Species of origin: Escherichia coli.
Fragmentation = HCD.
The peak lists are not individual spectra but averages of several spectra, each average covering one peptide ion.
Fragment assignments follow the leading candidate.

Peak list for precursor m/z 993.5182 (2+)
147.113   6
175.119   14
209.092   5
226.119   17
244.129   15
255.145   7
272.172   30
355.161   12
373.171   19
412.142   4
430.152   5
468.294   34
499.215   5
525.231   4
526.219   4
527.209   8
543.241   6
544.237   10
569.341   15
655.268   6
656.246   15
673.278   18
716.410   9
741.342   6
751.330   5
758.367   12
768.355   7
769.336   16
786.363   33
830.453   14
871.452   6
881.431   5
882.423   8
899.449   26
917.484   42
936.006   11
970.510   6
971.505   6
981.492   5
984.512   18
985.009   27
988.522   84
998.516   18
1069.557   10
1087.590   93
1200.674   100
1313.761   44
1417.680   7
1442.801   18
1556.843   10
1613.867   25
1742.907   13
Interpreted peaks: 175.119 -> y1 | 226.119 -> b2-H2O | 244.129 -> b2 | 255.145 -> y2-NH3 | 272.172 -> y2 | 355.161 -> b3-H2O | 373.171 -> b3 | 430.152 -> int. EGNE | 468.294 -> y4 | 527.209 -> b5-NH3 | 544.237 -> b5 | 569.341 -> y5 | 655.268 -> b6-H2O | 673.278 -> b6 | 716.410 -> y6 | 758.367 -> a7 | 768.355 -> b7-H2O | 769.336 -> b7-NH3 | 786.363 -> b7 | 830.453 -> y7 | 871.452 -> a8 | 881.431 -> b8-H2O | 882.423 -> b8-NH3 | 899.449 -> b8 | 917.484 -> y8 | 936.006 -> y17²⁺ | 970.510 -> y9-H2O | 971.505 -> y9-H2O iso1 | 981.492 -> b9-NH3 | 984.512 -> parent-H2O²⁺ | 985.009 -> parent-NH3²⁺ | 988.522 -> y9 | 998.516 -> b9 | 1069.557 -> b10 | 1087.590 -> y10 | 1200.674 -> y11 | 1313.761 -> y12 | 1442.801 -> y13 | 1556.843 -> y14 | 1613.867 -> y15 | 1742.907 -> y16
Peptide candidates:
#1 DKEGNEIIVASNFTPVPR (prob. 99%)
PTMs: none
Formula: C87H140N24O29
Matched intensity: 93%
Bonds covered: 16 of 17
Species: Escherichia coli